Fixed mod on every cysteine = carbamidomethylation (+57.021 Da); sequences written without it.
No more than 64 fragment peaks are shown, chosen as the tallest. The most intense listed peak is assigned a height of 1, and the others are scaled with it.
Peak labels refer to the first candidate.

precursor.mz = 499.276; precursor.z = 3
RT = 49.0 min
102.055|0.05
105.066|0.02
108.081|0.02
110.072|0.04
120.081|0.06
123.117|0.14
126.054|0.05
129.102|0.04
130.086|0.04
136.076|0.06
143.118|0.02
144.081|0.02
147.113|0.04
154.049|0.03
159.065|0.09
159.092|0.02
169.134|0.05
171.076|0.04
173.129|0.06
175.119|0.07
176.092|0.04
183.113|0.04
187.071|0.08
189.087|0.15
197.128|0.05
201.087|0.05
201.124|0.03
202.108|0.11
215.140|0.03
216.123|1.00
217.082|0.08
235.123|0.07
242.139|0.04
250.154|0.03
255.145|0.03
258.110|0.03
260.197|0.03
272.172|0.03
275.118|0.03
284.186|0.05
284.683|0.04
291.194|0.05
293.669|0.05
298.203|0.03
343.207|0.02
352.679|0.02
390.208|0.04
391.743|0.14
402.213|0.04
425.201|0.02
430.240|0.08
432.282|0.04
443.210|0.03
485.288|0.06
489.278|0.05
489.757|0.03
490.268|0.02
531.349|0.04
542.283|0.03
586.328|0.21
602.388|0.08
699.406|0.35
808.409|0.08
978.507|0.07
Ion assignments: 102.055 = a1; 175.119 = y1; 215.140 = a2; 293.669 = y5++; 390.208 = y3; 425.201 = b4-H2O; 443.210 = b4; 489.278 = y4; 542.283 = b5; 586.328 = y5; 699.406 = y6
Putative IDs:
  ELAEVPASIPVNTR: 99%
Molecular formula: C65H110N18O22
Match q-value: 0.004
Residues the ladder does not order: E1-E4, P6-S8, N12-T13

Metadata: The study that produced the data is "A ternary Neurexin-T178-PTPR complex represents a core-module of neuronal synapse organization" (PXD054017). Species listed for the study: Mus musculus and Rattus norvegicus. Proteolysis was carried out with trypsin.